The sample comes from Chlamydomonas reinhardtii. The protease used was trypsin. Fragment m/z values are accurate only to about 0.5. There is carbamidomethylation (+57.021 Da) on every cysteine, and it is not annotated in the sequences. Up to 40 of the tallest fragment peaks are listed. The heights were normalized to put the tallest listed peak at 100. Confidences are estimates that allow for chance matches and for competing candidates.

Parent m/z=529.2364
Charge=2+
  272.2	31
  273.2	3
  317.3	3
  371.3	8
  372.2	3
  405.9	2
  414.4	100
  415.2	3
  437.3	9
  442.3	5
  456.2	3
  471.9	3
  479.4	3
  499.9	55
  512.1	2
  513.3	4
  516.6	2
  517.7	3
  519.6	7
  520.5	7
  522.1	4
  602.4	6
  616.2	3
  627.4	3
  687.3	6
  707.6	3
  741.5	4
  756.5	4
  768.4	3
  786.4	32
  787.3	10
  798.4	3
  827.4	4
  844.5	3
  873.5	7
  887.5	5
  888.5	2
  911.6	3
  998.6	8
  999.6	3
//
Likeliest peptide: DDPQCAVPR
Estimated probability: 0.99
Elemental formula: C42H68N14O16S; Calculated monoisotopic mass: 1056.4658 Da; Mass error: -7.2 ppm; Precursor neutral mass: 1056.458 Da; Residues whose order the peaks leave open: P3-Q4, P8-R9
Ion assignments:
y7++: 414.4
b7: 786.4
y2: 272.2
b7 isotope: 787.3
y3: 371.3
y5: 602.4
b6: 687.3
y4: 442.3
y7: 827.4
b7-H2O: 768.4
y8++: 471.9
b4: 456.2
y3 isotope: 372.2
b5: 616.2